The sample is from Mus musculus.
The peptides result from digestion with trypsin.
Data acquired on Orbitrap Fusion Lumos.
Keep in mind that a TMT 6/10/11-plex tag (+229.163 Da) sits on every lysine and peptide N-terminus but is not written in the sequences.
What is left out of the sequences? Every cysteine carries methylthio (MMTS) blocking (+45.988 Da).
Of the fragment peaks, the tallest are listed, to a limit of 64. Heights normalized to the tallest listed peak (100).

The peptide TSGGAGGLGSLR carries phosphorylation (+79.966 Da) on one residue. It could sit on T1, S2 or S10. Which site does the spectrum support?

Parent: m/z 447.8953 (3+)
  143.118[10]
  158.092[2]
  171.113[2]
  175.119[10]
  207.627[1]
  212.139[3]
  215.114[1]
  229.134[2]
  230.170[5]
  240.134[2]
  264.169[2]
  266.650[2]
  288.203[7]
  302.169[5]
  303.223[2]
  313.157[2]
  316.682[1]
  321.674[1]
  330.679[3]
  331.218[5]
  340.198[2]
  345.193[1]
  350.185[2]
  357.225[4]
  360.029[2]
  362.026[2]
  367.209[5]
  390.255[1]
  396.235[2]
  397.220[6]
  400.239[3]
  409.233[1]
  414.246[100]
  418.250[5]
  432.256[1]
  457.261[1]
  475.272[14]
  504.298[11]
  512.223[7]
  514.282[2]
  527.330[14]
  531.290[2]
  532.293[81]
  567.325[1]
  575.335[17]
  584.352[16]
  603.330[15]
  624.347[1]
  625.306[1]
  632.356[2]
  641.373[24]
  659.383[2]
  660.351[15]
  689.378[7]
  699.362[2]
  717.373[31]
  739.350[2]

Compatible with b4 at 532.293, b5 at 603.330 and b7 at 717.373: S10. Not compatible: S2. Putting the modification on S10 matches b4 at 532.293, b5 at 603.330 and b7 at 717.373; putting it on T1 does not. S10 carries the modification: TSGGAGGLGS[Phospho]LR.

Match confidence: 99%
Fragment ions: 143.118 = int. GL-CO, 158.092 = y1-NH3, 171.113 = int. GL, 175.119 = y1, 207.627 = y4-H3PO4 2+, 230.170 = tag ion, 264.169 = y5-H3PO4 2+, 288.203 = y2, 303.223 = a1, 313.157 = y5 2+, 331.218 = b1, 357.225 = y3-H3PO4, 390.255 = a2, 400.239 = b2-H2O, 414.246 = y4-H3PO4, 418.250 = b2, 457.261 = b3-H2O, 475.272 = b3, 504.298 = a4, 512.223 = y4, 514.282 = b4-H2O, 527.330 = y5-H3PO4, 532.293 = b4, 575.335 = a5, 584.352 = y6-H3PO4, 603.330 = b5, 625.306 = y5, 632.356 = a6, 641.373 = y7-H3PO4, 660.351 = b6, 689.378 = a7, 699.362 = b7-H2O, 717.373 = b7, 739.350 = y7